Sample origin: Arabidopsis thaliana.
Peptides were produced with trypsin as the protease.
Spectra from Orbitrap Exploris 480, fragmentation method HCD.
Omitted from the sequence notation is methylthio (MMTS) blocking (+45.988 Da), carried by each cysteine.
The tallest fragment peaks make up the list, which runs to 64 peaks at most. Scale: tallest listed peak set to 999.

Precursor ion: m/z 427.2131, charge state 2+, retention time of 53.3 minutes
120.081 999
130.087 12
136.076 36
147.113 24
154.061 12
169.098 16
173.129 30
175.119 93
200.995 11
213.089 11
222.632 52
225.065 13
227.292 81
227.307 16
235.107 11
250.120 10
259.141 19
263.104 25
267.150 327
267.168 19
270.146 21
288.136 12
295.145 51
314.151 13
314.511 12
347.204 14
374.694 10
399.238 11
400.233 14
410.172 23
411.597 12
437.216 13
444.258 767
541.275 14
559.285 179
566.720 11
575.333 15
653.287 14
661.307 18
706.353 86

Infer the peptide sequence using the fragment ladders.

Precursor at m/z 427.2131 and 2+, hence neutral mass 852.412 Da.

Here is the y series, read from the C-terminus and starting from water plus a proton (19.018):
y1 175.119: +156.101 = R
y3 347.204: +172.085 = a gap that fits A + T (order open)
y4 444.258: +97.054 = P
y5 559.285: +115.027 = D
y6 706.353: +147.068 = F
Interval from the last y ion to the full peptide (MH+): 147.07 = F

The b-ion series, read from the N-terminus, with a start of 1.007 (one proton):
b2 295.145: +294.138 = a mass that would fit F + F
b3 410.172: +115.027 = D

The steps fix FFDP(172.085 Da)R, where a mass stands for residues that they leave open.

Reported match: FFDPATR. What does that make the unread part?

- AT: calculated 172.085, observed 172.085
The whole peptide comes to 852.413 Da, against 852.412 measured.

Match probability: 98%
Assigned peaks:
175.119	y1
347.204	y3
444.258	y4
222.632	y4++
559.285	y5
706.353	y6
295.145	b2
410.172	b3
259.141	y2-NH3
541.275	y5-H2O
267.150	a2
169.098	int PA
213.089	int DP
235.107	int FD-CO
263.104	int FD
270.146	int PAT
120.081	imm F